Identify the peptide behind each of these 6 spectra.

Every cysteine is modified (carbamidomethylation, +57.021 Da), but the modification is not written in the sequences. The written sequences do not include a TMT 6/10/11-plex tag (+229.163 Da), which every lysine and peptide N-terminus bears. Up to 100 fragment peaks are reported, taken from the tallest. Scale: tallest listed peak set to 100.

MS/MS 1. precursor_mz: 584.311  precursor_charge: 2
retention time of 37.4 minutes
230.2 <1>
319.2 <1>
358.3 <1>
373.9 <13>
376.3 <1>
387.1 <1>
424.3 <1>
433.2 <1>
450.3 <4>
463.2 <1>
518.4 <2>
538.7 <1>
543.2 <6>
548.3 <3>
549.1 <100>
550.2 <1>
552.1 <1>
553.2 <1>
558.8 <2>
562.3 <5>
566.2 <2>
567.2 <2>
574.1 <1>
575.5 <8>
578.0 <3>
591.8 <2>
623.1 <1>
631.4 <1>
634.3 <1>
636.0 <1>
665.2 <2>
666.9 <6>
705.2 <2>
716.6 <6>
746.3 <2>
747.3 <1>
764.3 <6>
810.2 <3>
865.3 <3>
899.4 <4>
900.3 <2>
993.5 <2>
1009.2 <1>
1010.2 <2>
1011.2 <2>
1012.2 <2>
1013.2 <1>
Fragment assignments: 665.2 b3, 764.3 b4, 810.2 y6, 865.3 b5, 993.5 b6
Peptide call: QCFVTQR
Confidence in the match: strong, 90%
Calculated mass: 1166.6069 Da
Matched intensity: 7%
Bonds covered: 5 of 6

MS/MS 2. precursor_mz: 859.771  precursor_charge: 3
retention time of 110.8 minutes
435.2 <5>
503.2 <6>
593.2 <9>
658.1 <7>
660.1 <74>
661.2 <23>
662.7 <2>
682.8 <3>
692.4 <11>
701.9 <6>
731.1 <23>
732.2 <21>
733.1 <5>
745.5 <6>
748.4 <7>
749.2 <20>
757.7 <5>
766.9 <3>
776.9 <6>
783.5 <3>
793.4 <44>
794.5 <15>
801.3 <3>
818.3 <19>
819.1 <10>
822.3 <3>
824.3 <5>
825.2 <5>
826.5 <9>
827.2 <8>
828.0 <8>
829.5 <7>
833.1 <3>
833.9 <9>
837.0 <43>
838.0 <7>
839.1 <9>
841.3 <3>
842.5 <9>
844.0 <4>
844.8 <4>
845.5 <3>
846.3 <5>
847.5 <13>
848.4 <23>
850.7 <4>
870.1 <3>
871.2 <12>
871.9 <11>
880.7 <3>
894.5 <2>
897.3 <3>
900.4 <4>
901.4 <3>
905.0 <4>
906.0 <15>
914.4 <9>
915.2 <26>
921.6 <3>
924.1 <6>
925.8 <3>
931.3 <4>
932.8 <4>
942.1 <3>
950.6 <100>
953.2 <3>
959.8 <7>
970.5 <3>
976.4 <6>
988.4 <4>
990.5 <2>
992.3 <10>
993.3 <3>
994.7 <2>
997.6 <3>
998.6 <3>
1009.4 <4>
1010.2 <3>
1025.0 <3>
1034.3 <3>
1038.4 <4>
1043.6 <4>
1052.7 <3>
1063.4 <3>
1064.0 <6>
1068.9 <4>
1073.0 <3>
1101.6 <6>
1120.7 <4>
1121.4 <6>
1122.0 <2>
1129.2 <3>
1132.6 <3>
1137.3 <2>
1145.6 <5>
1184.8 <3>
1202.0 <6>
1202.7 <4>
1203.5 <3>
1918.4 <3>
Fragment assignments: 435.2 y3, 593.2 b10++, 660.1 y6, 661.2 y6 iso1, 692.4 b12-H2O++, 731.1 y7, 749.2 b13-H2O++ or b13-NH3++, 757.7 b13++, 793.4 b14++, 818.3 y8, 819.1 y8 iso1, 837.0 b15++, 871.2 b16-H2O++, 915.2 b17-H2O++ or b17-NH3++, 950.6 b18-H2O++, 992.3 y10, 993.3 y10 iso1, 1063.4 y11, 1202.0 b23++
Peptide call: ENLDGGLDAAESLASSSAPAGFIR
Confidence in the match: very strong, 99%
Calculated mass: 2576.2921 Da
Matched intensity: 51%
Bonds covered: 9 of 23

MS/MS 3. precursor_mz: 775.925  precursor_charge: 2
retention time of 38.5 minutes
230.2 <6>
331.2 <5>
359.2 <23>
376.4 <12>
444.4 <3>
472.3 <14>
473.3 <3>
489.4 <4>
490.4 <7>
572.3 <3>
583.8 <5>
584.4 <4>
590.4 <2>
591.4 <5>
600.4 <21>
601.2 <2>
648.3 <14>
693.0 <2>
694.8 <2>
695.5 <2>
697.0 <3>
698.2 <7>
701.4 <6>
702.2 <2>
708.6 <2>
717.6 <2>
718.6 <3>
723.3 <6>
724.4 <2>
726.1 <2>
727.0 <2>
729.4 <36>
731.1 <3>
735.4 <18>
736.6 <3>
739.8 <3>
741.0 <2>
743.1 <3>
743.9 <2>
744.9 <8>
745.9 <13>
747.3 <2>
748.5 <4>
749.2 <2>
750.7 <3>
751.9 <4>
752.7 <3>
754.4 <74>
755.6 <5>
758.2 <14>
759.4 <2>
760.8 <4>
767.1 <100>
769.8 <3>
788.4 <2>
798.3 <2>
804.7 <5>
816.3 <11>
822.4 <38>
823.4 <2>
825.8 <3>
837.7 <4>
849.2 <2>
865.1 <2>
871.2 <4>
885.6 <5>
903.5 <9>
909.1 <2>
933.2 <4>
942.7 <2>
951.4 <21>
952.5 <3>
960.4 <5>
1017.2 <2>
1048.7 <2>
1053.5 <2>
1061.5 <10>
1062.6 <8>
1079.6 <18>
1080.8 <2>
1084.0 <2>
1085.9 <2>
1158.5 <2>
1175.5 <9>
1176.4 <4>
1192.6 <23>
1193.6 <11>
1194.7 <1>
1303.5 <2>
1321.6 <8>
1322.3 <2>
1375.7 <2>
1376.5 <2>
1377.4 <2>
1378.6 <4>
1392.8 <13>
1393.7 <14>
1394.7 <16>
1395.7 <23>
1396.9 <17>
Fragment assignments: 331.2 a1, 359.2 b1, 376.4 y1, 444.4 a2, 472.3 b2, 490.4 y2, 572.3 a3, 591.4 y3, 600.4 b3, 601.2 b3 iso1, 648.3 y4, 701.4 a4, 729.4 b4, 735.4 y5, 736.6 y5 iso1, 767.1 prec-H2O++, 816.3 b5, 822.4 y6, 823.4 y6 iso1, 885.6 b6-H2O, 903.5 b6, 951.4 y7, 952.5 y7 iso1, 960.4 b7, 1061.5 b8, 1062.6 b8 iso1, 1079.6 y8, 1175.5 b9, 1176.4 b9 iso1, 1192.6 y9, 1193.6 y9 iso1
Peptide call: ELQESSGTNK
Confidence in the match: very strong, 99%
Calculated mass: 1549.8353 Da
Matched intensity: 55%
Bonds covered: 9 of 9

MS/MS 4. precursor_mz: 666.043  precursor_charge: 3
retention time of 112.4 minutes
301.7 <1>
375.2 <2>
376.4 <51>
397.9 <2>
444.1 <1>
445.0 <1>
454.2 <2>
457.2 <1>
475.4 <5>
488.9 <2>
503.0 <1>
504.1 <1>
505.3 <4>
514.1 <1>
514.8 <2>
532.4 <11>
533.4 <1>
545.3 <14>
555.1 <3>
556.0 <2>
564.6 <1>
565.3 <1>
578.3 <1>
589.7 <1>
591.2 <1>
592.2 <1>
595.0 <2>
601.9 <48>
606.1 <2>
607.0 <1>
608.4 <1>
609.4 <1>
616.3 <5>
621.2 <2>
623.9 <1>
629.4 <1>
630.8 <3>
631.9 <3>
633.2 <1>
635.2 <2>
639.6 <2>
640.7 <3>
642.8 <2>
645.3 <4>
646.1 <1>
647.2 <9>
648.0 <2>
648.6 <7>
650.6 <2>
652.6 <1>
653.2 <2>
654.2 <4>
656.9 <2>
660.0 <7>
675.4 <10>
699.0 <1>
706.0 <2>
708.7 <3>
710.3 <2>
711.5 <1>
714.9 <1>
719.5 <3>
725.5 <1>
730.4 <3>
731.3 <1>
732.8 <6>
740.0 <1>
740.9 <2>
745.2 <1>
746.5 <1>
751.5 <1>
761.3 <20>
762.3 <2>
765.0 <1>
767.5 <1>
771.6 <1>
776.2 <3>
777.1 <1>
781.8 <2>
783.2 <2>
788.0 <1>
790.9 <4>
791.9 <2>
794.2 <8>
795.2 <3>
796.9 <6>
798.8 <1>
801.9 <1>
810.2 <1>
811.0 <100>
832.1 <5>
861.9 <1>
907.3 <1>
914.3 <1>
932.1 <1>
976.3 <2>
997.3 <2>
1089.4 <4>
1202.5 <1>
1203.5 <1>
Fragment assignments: 376.4 y1, 475.4 y2, 532.4 y3, 533.4 y3 iso1, 545.3 b9++, 601.9 b10++, 639.6 y10++, 647.2 y4, 675.4 b11++, 719.5 b5, 732.8 b12++, 761.3 b13++ or y13-H2O++, 811.0 b14++, 976.3 b8, 1089.4 b9
Peptide call: VEFGGGAELLFDGVK
Confidence in the match: very strong, 99%
Calculated mass: 1995.1083 Da
Matched intensity: 62%
Bonds covered: 8 of 14

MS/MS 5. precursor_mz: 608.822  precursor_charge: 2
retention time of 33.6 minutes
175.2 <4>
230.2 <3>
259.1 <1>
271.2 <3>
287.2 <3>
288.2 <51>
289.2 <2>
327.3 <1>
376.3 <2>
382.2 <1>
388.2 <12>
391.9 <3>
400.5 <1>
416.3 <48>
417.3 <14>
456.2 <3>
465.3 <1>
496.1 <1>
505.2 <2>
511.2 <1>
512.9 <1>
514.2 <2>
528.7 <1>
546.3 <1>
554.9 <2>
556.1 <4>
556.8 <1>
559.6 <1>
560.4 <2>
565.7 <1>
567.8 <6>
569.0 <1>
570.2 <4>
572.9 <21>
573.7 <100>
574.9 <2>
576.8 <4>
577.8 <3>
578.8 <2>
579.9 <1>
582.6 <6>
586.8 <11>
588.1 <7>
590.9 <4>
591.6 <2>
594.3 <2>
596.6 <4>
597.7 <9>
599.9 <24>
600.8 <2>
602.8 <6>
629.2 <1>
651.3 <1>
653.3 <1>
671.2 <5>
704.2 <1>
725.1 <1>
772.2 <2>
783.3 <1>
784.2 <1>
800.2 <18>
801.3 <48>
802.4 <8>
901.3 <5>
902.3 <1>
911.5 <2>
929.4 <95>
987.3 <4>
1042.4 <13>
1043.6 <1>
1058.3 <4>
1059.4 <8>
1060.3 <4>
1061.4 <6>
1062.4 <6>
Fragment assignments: 175.2 y1, 271.2 y2-NH3, 287.2 b1, 288.2 y2, 388.2 a2, 416.3 b2, 570.2 b4, 599.9 prec-H2O++, 671.2 b5, 800.2 b6, 801.3 y7, 802.4 y7 iso1, 911.5 b7-H2O, 929.4 b7, 1042.4 b8, 1043.6 b8 iso1
Peptide call: GEPGTEEIR
Confidence in the match: very strong, 99%
Calculated mass: 1215.6298 Da
Matched intensity: 54%
Bonds covered: 7 of 8

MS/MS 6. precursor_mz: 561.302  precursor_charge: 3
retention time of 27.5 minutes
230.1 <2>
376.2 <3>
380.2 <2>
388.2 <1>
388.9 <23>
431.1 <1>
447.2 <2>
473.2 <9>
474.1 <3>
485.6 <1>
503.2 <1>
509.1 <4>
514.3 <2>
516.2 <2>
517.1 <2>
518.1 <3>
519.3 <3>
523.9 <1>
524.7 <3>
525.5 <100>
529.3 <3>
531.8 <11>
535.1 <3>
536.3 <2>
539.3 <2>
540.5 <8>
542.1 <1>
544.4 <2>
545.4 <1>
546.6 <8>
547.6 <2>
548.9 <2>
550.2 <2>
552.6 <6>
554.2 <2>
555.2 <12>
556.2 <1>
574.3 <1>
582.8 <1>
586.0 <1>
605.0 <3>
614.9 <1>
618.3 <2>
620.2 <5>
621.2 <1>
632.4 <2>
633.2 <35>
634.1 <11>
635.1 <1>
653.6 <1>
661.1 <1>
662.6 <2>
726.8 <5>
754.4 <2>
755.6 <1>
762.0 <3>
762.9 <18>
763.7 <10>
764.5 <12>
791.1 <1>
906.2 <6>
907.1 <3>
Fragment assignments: 376.2 y1, 388.9 y4++ or y8+++, 473.2 y2, 474.1 y2 iso1, 516.2 y7-H2O++, 518.1 b4, 525.5 y7++, 531.8 b9++, 555.2 prec-H2O+++, 620.2 y3, 621.2 y3 iso1, 633.2 b5, 634.1 b5 iso1, 906.2 b8, 907.1 b8 iso1
Peptide call: GGSSDGTDRFPK
Confidence in the match: very strong, 99%
Calculated mass: 1680.8837 Da
Matched intensity: 62%
Bonds covered: 6 of 11

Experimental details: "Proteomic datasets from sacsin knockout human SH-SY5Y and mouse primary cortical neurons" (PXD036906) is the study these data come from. Species: Mus musculus. Proteins were proteolysed with trypsin. Fragment ions were generated by CID. The fragment scans are low resolution (about ±0.5 m/z).